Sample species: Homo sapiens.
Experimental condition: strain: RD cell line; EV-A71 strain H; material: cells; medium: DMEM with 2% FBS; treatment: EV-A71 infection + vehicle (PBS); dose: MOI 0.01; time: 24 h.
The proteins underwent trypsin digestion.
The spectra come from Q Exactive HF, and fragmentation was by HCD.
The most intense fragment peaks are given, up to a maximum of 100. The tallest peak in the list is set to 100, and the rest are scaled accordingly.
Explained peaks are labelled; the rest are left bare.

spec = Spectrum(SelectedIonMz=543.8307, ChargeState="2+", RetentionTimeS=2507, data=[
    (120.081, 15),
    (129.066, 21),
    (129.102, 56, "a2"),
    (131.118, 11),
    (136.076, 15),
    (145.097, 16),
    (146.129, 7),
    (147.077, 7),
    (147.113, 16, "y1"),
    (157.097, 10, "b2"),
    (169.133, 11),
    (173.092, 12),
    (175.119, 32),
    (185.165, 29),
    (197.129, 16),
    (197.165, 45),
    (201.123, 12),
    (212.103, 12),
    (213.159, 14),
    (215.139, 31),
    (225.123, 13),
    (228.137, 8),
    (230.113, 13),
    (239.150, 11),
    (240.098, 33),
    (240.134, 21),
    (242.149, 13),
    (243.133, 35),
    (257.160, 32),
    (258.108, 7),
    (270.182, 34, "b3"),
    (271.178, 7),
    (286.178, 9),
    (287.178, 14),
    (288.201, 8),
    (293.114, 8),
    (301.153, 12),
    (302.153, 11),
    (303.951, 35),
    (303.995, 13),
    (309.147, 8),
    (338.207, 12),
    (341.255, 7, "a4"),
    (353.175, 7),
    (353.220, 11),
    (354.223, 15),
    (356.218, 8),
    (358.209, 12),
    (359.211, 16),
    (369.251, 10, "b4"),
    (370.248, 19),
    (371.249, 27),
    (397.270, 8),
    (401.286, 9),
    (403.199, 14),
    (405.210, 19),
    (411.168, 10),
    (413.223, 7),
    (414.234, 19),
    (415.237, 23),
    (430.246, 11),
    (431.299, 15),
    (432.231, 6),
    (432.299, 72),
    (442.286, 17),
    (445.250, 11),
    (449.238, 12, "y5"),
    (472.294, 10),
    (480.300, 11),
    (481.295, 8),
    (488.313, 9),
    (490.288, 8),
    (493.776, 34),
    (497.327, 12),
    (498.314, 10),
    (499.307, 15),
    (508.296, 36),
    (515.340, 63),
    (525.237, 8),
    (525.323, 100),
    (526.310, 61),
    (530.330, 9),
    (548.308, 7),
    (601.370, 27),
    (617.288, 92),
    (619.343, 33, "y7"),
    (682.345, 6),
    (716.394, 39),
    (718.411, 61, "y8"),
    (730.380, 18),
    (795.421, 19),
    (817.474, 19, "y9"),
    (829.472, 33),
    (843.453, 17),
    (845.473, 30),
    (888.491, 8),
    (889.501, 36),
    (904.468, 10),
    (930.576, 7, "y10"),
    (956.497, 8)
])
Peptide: GVLVVGIGSGTK
Probability: 90%
Other candidates: none
Mods: none
Chemical formula: C48H87N13O15
Precursor mass error: +2.2 ppm
Explained intensity: 13%
Bond coverage: 6 of 11
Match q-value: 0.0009
From protein: Pseudouridylate synthase TRUB1 (TRUB1, Q8WWH5)
Residues: 126-137
Neutral mass: 1085.647 Da
Residues whose order the peaks leave open: G1-V2, G6-I7, G8-T11
Likely co-fragmented peptide: ELLLPDTER [z=2] - 175.119 -> y1; 243.133 -> b2; 356.218 -> b3; 405.210 -> y3; 617.288 -> y5; 843.453 -> y7